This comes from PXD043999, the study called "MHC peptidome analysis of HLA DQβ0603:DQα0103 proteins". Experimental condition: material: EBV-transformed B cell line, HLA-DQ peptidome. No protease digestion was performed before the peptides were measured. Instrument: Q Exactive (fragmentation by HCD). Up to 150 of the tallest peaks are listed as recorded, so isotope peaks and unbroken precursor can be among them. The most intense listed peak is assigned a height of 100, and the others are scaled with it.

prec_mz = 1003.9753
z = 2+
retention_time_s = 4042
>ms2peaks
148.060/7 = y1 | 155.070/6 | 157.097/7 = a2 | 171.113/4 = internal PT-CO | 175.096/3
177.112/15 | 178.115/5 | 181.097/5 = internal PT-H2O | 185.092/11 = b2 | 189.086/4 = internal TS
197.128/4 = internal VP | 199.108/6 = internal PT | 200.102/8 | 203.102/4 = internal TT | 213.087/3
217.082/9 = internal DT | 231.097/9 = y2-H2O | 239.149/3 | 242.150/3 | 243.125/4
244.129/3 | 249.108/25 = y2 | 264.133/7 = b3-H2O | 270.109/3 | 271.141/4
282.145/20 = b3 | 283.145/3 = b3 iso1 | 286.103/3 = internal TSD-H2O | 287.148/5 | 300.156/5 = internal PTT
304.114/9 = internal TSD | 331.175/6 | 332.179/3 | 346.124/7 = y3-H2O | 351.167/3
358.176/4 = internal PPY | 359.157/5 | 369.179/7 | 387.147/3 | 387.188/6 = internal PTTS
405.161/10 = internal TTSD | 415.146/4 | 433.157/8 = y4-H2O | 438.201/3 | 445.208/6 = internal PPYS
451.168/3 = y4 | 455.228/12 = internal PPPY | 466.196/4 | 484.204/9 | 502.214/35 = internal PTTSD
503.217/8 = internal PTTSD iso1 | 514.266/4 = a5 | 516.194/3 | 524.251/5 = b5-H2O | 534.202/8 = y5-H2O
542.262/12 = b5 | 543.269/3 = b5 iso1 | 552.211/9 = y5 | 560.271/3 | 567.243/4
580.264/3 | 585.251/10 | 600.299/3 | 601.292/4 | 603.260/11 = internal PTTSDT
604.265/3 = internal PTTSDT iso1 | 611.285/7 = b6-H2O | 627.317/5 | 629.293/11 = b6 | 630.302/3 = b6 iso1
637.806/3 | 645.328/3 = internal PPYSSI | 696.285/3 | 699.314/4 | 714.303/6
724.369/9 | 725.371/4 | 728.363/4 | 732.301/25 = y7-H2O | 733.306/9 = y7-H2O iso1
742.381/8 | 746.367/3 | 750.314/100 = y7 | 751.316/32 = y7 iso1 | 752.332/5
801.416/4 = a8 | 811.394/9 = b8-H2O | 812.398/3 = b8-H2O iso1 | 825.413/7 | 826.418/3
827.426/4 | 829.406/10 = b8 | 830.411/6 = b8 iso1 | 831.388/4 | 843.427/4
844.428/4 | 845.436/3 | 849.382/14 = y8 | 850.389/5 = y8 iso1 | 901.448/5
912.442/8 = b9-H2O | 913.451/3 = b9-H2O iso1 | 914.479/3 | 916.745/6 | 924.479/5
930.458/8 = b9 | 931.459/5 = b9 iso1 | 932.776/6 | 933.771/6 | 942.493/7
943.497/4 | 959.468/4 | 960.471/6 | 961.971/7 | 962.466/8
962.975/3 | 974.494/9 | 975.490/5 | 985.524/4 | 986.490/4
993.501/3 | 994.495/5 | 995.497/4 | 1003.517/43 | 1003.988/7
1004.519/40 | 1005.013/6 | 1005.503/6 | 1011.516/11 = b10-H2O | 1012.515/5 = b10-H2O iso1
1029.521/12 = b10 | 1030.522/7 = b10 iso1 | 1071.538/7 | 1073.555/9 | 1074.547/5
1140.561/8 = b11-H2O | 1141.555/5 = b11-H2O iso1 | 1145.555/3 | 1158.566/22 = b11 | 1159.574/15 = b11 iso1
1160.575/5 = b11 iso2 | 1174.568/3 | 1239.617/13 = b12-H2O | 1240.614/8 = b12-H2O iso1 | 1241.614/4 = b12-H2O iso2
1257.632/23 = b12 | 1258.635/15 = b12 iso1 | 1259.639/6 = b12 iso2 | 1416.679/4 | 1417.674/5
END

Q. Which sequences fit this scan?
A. SPPPYSSITVEVPTTSDTE - 0.95

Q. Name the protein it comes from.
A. NEDD4 family-interacting protein 2 (NDFIP2, Q9NV92), residues 147 to 165.

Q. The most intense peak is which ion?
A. It is y7 at m/z 750.314: the last 7 residues (PTTSDTE), charge 1+.

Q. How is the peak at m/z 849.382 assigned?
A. The identity of the m/z 849.382 peak is y8: the last 8 residues (VPTTSDTE), charge 1+.